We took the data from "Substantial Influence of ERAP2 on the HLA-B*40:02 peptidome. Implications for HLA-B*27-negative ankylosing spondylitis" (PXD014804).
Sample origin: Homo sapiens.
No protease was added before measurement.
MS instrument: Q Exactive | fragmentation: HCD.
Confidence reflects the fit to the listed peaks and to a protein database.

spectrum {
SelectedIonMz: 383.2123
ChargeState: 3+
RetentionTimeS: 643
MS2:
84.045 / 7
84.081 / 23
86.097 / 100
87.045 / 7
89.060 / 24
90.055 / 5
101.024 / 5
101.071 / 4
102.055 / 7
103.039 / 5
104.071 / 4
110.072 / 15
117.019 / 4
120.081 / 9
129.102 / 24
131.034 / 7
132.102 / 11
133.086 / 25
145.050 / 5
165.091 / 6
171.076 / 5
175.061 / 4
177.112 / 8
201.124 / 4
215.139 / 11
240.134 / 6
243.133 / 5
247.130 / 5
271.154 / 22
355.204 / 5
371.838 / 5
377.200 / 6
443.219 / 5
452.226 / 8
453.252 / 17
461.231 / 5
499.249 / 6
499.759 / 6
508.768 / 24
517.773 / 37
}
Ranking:
- LEKQHKHDL (confident)
PTMs: none
Molecular formula: C50H82N16O15
Calculated mass: 1146.6146 Da
Precursor error: +0.4 ppm
Intensity explained: 57%
Bond coverage: 4 of 8
Protein: RNA polymerase II-associated factor 1 homolog (PAF1, Q8N7H5)
Location: 66-74
Taxon: Homo sapiens
Precursor neutral mass: 1146.615 Da
Order not shown by the fragments: K3-H7
Interpreted peaks: y1 (132.102); y2 (247.130); y7++ (453.252); y8++ (517.773); b2 (243.133); b8++ (508.768); b3-H2O++ (177.112); b8-H2O++ (499.759); a2 (215.139); immonium E-H2O (84.045); immonium K-NH3 (84.081); immonium L/I (86.097); immonium Q (101.071); immonium E (102.055); immonium H (110.072)